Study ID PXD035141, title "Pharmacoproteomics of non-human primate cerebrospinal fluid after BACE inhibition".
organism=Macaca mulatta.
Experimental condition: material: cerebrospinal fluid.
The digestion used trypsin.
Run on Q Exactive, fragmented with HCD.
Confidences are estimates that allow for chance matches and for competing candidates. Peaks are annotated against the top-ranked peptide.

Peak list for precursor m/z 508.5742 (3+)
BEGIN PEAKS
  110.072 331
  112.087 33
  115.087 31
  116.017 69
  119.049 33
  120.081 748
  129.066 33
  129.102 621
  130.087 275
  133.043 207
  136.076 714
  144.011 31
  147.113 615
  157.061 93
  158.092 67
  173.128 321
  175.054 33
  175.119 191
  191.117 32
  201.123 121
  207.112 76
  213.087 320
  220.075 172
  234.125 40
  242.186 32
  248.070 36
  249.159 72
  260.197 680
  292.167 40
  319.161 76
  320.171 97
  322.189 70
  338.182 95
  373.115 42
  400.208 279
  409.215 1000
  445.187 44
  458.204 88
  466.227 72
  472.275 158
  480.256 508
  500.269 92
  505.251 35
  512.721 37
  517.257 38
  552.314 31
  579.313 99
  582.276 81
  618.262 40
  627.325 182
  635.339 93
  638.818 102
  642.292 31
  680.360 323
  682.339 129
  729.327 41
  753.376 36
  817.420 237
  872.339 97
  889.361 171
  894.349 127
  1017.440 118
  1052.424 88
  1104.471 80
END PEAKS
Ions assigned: 147.113 (y1) | 260.197 (y2) | 472.275 (y4) | 635.339 (y5) | 582.276 (y9++) | 638.818 (y10++) | 682.339 (y11++) | 248.070 (b2) | 517.257 (b4) | 889.361 (b7) | 445.187 (b7++) | 1052.424 (b8) | 129.102 (y1-H2O) | 130.087 (y1-NH3) | 242.186 (y2-H2O) | 872.339 (b7-NH3) | 133.043 (a1) | 220.075 (a2) | 373.115 (PC[Carbamidomethyl]D internal) | 112.087 (immonium R-NH3) | 136.076 (immonium Y)
Proposed peptides:
#1 C[Carbamidomethyl]SLRPC[Carbamidomethyl]DYPDIK (prob. 0.90)
Explained intensity: 41%
Cleavages seen: 8 of 11
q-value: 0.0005
Precursor neutral mass: 1522.701 Da